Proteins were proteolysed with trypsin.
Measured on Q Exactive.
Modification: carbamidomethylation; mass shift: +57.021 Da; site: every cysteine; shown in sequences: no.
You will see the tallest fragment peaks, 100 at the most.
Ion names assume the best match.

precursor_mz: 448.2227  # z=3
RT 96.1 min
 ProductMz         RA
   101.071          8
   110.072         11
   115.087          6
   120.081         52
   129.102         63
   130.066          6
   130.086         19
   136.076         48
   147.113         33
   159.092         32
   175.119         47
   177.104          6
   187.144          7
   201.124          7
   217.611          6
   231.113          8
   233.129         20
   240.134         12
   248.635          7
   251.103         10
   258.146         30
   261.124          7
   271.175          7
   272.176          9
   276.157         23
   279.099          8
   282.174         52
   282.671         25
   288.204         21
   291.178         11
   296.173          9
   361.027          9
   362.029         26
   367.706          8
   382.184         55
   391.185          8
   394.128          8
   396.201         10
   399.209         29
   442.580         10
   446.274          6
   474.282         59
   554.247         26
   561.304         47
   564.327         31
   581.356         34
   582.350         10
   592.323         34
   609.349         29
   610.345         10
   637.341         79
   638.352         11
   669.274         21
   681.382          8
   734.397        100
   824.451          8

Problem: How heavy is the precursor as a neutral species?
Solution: It comes to 1341.646 Da, via (m/z − 1.00728) × 3.

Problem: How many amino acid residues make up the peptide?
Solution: 11 residues in total.

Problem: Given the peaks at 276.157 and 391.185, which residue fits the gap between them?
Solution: The residue matching the gap of 115.028 is aspartate (D), residue mass 115.027.

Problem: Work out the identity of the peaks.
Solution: 129.102 = y1-H2O; 120.081 = F immonium; 136.076 = Y immonium; 561.304 = b5; 147.113 = y1; 258.146 = y2-H2O; 554.247 = y4; 276.157 = y2; 669.274 = y5; 130.086 = y1-NH3; 391.185 = y3; 394.128 = internal-DYD; 446.274 = b4; 130.066 = y2-NH3++

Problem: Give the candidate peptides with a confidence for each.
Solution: KIGFDLDYDEK (confidence 0.99)
Likely also present: QNRPIPYWIR, 3+, precursor 448.25. Ions: 175.119 = y1; 288.204 = y2; 399.209 = b3; 474.282 = y3; 609.349 = b5; 734.397 = y5